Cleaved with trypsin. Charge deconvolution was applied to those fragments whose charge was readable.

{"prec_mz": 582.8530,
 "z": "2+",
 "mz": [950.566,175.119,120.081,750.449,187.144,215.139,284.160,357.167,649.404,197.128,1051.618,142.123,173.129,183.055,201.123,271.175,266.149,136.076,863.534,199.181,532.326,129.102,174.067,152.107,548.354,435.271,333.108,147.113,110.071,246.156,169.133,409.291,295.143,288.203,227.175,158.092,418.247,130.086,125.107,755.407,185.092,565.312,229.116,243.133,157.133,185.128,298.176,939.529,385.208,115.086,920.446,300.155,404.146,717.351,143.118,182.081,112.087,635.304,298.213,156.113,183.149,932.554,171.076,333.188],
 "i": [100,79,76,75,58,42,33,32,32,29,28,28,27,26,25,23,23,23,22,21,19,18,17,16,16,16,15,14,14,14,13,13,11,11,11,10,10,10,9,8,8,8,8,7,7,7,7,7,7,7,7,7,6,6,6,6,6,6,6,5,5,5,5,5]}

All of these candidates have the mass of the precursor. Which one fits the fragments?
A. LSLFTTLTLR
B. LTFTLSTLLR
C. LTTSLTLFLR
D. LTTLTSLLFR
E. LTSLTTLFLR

E, that is, LTSLTTLFLR. Compare the matched b and y ions: 4 for A, 5 for B, 8 for C, 6 for D and 10 for E.

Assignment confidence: confident, 99%
Identified fragments:
* 175.119 = y(1) +R
* 288.203 = y(2) +L
* 435.271 = y(3) +F
* 548.354 = y(4) +L
* 649.404 = y(5) +T
* 750.449 = y(6) +T
* 863.534 = y(7) +L
* 950.566 = y(8) +S
* 1051.618 = y(9) +T
* 215.139 = b(2) +LT
* 158.092 = y(1)-NH3
* 271.175 = y(2)-NH3
* 418.247 = y(3)-NH3
* 932.554 = y(8)-H2O
* 197.128 = b(2)-H2O
* 284.160 = b(3)-H2O
* 187.144 = a(2)
* 173.129 = internal-SL-CO
* 201.123 = internal-SL
* 112.087 = imm(R-NH3)
* 120.081 = imm(F)